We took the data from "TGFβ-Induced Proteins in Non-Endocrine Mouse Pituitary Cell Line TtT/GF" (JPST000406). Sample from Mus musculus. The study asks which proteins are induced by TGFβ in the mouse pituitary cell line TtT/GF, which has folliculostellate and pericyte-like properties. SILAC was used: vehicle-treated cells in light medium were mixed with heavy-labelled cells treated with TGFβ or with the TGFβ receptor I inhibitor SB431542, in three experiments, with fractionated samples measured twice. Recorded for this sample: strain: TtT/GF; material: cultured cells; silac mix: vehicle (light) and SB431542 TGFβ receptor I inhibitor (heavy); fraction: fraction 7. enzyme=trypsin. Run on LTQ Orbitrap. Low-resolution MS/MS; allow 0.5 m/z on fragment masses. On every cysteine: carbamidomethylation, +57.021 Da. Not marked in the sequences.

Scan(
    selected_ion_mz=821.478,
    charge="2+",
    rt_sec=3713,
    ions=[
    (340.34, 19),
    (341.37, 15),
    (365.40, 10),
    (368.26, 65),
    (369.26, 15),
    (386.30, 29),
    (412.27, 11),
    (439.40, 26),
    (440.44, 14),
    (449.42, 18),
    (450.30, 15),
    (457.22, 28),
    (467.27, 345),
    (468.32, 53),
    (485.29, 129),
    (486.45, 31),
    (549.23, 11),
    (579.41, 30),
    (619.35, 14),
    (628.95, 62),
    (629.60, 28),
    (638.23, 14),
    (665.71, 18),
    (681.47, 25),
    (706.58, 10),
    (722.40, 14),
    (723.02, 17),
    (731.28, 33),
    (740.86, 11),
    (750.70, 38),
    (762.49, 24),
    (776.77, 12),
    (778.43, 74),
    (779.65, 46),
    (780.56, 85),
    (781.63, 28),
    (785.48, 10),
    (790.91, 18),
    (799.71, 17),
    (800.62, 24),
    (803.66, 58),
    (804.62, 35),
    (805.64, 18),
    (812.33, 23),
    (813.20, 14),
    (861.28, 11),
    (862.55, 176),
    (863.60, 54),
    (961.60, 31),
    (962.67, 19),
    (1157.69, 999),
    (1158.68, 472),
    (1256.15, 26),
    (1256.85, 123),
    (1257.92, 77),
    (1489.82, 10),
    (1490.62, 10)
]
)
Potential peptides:
  GTAGVVPVVPGEVEVVK(+6.02) (prob. 90%)
PTMs: a heavy SILAC label on K17
Formula: C68[13C]6H126N18O23
Share of listed intensity explained: 78%
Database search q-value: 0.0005
Species: Mus musculus
Neutral mass: 1640.941 Da
Order taken from the database: G1-V5, P7-V8, P10-E12, V13-V16
Ions assigned: {"y5": 579.41, "y8": 862.55, "y9": 961.60, "y11": 1157.69, "y12": 1256.85, "y12^2": 628.95, "b5": 386.30, "b6": 485.29, "b8": 681.47, "b9": 780.56, "b16": 1489.82, "b5-H2O": 368.26, "b6-H2O": 467.27, "b9-H2O": 762.49, "a6": 457.22, "b5-H2O+i": 369.26, "b6+i": 486.45, "b9+i": 781.63, "y8+i": 863.60, "y9+i": 962.67, "y11+i": 1158.68, "y12+i": 1257.92}